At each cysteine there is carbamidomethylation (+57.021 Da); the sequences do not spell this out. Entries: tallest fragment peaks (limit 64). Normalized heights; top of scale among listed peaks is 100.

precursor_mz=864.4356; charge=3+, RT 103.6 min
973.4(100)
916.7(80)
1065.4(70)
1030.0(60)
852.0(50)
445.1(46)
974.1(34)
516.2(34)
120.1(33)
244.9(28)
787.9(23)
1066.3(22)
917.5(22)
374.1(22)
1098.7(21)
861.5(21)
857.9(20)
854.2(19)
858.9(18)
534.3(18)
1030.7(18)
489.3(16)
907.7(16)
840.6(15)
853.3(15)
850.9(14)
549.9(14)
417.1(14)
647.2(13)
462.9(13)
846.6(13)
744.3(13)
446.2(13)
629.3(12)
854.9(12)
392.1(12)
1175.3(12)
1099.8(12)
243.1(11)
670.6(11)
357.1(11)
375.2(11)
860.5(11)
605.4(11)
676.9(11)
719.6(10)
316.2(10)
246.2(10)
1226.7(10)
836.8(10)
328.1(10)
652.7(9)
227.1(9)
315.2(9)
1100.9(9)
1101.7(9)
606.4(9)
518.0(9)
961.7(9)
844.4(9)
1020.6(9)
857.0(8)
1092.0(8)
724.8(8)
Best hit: EDFAALLEESFLQHEITEGSVVK
ID confidence: 99%
Modified residues: none; Chemical formula: C116H179N27O40; Monoisotopic mass: 2590.2803 Da; Intensity explained: 57%; Bonds covered: 15 of 22; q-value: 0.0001; Protein match: 30S ribosomal protein S1 (rpsA, A0A1S1P200); Species: Methylorubrum extorquens; Neutral mass: 2590.285 Da; Order not shown by the fragments: E1-F3, E15-I16, T17-E18, G19-V21, V22-K23
Identified fragments: 246.2 is y2 +VK; 489.3 is y5 +GSV; 719.6 is y7 +TE; 961.7 is y9 +EI; 1098.7 is y10 +H; 549.9 is y10++; 1226.7 is y11 +Q; 670.6 is y12++ +L; 744.3 is y13++ +F; 787.9 is y14++ +S; 852.0 is y15++ +E; 916.7 is y16++ +E; 973.4 is y17++ +L; 1030.0 is y18++ +L; 1065.4 is y19++ +A; 392.1 is b3 +EDF; 534.3 is b5 +AA; 647.2 is b6 +L; 227.1 is b2-H2O; 374.1 is b3-H2O; 516.2 is b5-H2O; 629.3 is b6-H2O; 445.1 is b4-H2O or b8++; 120.1 is imm(F); 1099.8 is y10 isotope

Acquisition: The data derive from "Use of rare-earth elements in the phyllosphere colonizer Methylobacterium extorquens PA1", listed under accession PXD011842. Sample species: Methylorubrum extorquens PA1. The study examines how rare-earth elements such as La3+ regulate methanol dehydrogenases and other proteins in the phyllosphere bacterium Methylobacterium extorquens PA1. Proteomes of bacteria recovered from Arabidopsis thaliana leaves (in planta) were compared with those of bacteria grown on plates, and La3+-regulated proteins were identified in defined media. Experimental condition: strain: PA1; material: bacterial cells; setting: in planta (Arabidopsis thaliana phyllosphere). The proteins underwent trypsin digestion. Setup: Orbitrap Fusion, HCD. Expect fragment mass errors of up to 0.5 m/z.